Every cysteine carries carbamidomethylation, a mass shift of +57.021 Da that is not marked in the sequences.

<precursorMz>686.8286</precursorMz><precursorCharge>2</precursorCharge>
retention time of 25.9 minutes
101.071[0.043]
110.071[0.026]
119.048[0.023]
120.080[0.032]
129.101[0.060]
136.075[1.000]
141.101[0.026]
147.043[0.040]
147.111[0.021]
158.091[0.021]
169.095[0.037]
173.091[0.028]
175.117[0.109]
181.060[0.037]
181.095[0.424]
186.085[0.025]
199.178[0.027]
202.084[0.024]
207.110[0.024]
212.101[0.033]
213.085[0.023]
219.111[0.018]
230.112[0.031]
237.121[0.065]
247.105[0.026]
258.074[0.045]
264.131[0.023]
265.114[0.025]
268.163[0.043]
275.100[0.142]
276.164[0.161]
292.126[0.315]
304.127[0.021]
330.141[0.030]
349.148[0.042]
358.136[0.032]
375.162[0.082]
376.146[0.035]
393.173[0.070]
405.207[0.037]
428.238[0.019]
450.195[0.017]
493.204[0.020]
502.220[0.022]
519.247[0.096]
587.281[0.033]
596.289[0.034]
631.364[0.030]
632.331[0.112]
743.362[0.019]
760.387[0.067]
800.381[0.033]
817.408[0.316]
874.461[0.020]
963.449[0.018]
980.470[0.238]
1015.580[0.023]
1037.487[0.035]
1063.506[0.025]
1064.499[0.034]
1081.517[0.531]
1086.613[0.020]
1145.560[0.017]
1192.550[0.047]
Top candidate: YQTYGQLNETR - 99%
Mods: none; Monoisotopic mass: 1371.6419 Da; Precursor mass error: +0.5 ppm; Source protein: AB hydrolase-1 domain-containing protein (PTTT1_LOCUS34628, A0A8J9X701); Observed mass: 1371.643 Da
Identified fragments:
101.071[0.043] "imm(Q)"
110.071[0.026] "?"
119.048[0.023] "?"
120.080[0.032] "?"
129.101[0.060] "?"
136.075[1.000] "imm(Y)"
141.101[0.026] "?"
147.043[0.040] "?"
147.111[0.021] "?"
158.091[0.021] "y1-NH3"
169.095[0.037] "?"
173.091[0.028] "?"
175.117[0.109] "y1"
181.060[0.037] "?"
181.095[0.424] "?"
186.085[0.025] "int GQ"
199.178[0.027] "?"
202.084[0.024] "?"
207.110[0.024] "?"
212.101[0.033] "int QT-H2O"
213.085[0.023] "?"
219.111[0.018] "?"
230.112[0.031] "int QT"
237.121[0.065] "int TY-CO"
247.105[0.026] "int TY-H2O"
258.074[0.045] "?"
264.131[0.023] "a2"
265.114[0.025] "int TY"
268.163[0.043] "?"
275.100[0.142] "b2-NH3"
276.164[0.161] "y2"
292.126[0.315] "b2"
304.127[0.021] "?"
330.141[0.030] "?"
349.148[0.042] "int YGQ"
358.136[0.032] "?"
375.162[0.082] "b3-H2O"
376.146[0.035] "b3-NH3"
393.173[0.070] "b3"
405.207[0.037] "y3"
428.238[0.019] "?"
450.195[0.017] "int QTYG"
493.204[0.020] "?"
502.220[0.022] "y4-NH3"
519.247[0.096] "y4"
587.281[0.033] "?"
596.289[0.034] "y10-H2O(2+)"
631.364[0.030] "?"
632.331[0.112] "y5"
743.362[0.019] "y6-NH3"
760.387[0.067] "y6"
800.381[0.033] "y7-NH3"
817.408[0.316] "y7"
874.461[0.020] "?"
963.449[0.018] "y8-NH3"
980.470[0.238] "y8"
1015.580[0.023] "?"
1037.487[0.035] "?"
1063.506[0.025] "y9-H2O"
1064.499[0.034] "y9-NH3"
1081.517[0.531] "y9"
1086.613[0.020] "?"
1145.560[0.017] "?"
1192.550[0.047] "y10-NH3"

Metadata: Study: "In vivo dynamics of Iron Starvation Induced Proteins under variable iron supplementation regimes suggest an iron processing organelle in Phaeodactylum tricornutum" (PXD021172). The sample material stems from Phaeodactylum tricornutum. Recorded for this sample: material: cells. The protease here was trypsin. Which instrument? Q Exactive Plus.